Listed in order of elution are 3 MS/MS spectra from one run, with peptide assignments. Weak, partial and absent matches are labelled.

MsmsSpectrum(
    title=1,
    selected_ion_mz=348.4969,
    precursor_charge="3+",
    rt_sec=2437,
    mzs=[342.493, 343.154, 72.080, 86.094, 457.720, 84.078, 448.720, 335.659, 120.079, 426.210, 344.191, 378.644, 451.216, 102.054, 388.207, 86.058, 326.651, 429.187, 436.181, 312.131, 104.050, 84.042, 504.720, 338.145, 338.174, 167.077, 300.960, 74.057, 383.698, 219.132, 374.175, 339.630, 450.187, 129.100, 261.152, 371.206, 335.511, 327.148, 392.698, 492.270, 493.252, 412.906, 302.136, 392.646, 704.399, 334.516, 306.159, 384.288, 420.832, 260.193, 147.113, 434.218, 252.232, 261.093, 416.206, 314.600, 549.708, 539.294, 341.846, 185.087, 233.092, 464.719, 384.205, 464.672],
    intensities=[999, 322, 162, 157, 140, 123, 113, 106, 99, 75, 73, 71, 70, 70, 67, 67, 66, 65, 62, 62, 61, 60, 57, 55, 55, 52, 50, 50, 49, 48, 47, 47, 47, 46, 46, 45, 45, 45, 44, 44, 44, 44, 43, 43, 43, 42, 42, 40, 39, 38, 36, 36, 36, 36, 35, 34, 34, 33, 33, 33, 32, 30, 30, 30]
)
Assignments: 72.080 = V immonium, 86.094 = L/I immonium, 102.054 = a1, 104.050 = M immonium, 147.113 = y1, 233.092 = a2, 261.093 = b2, 326.651 = y6-H2O++, 327.148 = y6-NH3++, 335.659 = y6++, 342.493 = precursor-H2O+++, 374.175 = b3, 448.720 = y8-H2O++, 457.720 = y8++
Peptide candidates:
1. EMIESGVIK, carrying a calcium ion in place of two protons (+37.947 Da) at an undetermined site 80%

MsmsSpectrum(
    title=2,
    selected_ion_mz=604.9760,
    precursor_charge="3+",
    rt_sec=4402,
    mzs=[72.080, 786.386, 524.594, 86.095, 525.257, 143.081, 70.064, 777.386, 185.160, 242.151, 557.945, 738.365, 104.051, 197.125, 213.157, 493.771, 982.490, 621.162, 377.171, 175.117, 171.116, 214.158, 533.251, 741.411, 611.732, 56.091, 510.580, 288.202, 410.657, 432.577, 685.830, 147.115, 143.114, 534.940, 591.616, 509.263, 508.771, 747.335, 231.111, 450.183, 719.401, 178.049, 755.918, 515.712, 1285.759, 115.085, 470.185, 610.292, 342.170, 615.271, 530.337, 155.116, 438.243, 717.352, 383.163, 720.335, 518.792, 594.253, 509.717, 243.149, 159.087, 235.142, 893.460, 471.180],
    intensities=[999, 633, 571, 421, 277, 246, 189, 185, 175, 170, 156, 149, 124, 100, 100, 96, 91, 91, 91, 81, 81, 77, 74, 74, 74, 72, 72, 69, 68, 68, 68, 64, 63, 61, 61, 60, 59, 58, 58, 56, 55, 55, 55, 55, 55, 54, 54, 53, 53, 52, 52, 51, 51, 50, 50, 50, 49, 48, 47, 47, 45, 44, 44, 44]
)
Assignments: no assignments
Peptide candidates: none found

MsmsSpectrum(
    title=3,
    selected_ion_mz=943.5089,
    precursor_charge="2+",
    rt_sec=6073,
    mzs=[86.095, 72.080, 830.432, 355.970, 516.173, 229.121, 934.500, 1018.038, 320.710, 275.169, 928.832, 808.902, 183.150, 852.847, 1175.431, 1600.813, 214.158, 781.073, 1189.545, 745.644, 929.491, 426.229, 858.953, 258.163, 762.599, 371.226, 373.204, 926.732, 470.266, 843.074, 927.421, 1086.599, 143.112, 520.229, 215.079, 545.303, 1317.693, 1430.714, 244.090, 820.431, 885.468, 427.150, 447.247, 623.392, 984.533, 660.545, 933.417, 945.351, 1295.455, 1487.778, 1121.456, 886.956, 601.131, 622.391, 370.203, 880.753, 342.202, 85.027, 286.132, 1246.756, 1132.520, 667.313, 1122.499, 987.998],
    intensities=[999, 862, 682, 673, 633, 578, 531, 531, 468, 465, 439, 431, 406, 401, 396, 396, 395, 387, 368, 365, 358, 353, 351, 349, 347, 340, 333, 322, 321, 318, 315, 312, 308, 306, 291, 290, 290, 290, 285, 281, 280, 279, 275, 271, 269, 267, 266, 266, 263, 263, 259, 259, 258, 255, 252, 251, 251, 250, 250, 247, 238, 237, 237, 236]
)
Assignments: 72.080 = V immonium, 86.095 = L/I immonium, 275.169 = y2, 447.247 = y4, 808.902 = y15++, 885.468 = y8, 934.500 = precursor-H2O++, 984.533 = y9, 1317.693 = y12, 1487.778 = y14
Peptide candidates:
1. GIVEGLMTTVHSITATQK 45%

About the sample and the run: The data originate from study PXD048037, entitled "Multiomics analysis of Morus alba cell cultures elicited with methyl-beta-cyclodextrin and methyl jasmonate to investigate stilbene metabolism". Organism: Morus alba. The sample: material: suspension culture cells; extract: total protein, phenol extraction, tryptic digest. Digested with trypsin. Spectra from 6550 iFunnel Q-TOF LC/MS, fragmentation method CID.